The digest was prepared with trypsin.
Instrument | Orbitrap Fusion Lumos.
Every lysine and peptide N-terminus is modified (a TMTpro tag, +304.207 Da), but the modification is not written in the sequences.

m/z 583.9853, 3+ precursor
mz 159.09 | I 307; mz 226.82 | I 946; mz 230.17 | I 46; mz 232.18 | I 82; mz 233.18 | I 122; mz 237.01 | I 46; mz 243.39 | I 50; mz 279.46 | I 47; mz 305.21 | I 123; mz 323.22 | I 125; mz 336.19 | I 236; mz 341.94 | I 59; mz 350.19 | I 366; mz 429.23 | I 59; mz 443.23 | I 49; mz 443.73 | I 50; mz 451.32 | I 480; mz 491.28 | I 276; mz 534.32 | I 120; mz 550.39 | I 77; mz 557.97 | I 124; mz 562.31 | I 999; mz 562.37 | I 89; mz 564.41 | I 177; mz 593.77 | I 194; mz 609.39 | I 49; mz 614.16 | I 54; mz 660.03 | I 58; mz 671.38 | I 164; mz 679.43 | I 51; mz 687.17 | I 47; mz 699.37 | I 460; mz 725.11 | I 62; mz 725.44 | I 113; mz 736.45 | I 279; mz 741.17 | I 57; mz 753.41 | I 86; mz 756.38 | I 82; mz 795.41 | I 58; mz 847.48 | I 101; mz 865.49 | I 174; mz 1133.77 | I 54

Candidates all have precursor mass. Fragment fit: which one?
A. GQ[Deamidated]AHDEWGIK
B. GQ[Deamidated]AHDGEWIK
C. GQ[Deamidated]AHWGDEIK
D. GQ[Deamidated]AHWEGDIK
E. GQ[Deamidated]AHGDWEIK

Candidate D, GQ[Deamidated]AHWEGDIK. Per candidate, the matched b and y ions number 7 for A, 7 for B, 9 for C, 11 for D and 8 for E.

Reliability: confident
Assigned peaks:
159.09 W immonium
305.21 intact tag
350.19 b(4)^2
443.23 b(5)^2
443.73 b(5)^2 isotope
451.32 y(1)
491.28 b(2)
534.32 a(3)
562.31 b(3)
564.41 y(2)
593.77 b(8)^2
671.38 a(4)
679.43 y(3)
699.37 b(4)
736.45 y(4)
847.48 y(5)-18
865.49 y(5)